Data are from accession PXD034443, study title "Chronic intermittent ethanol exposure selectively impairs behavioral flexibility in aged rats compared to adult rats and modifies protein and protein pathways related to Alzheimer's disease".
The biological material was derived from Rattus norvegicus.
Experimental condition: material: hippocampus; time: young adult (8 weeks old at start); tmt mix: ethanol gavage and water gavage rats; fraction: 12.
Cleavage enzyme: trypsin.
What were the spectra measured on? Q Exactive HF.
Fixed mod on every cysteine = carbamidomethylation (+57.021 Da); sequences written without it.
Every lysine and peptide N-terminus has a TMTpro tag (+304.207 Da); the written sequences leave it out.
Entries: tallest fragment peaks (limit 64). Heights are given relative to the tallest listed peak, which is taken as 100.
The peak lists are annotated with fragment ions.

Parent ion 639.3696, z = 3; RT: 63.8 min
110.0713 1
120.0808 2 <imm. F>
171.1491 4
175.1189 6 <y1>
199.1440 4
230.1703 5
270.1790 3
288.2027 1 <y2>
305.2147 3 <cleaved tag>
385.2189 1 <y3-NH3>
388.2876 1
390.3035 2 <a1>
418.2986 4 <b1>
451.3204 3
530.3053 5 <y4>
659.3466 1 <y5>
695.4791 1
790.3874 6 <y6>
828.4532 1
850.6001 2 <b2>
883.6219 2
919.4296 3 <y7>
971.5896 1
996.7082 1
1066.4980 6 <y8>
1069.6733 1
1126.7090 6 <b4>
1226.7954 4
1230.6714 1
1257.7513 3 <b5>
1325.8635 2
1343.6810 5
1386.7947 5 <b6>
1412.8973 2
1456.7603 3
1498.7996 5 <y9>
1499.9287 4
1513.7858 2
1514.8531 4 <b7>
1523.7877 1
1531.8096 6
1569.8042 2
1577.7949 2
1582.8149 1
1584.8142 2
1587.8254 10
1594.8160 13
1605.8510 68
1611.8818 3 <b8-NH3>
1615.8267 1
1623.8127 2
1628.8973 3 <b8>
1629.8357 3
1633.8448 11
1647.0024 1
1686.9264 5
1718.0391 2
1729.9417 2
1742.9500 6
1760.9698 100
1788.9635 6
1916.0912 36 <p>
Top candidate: IKFEMEQNLR, secure
Calculated monoisotopic mass: 1915.0846 Da
Precursor mass error: +1.2 ppm
Matched intensity: 27%
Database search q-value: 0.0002
Protein: Keratin, type I cytoskeletal 9 (KRT9, P35527)
Residues: 241-250
Protein's organism: Homo sapiens
Order taken from the database: none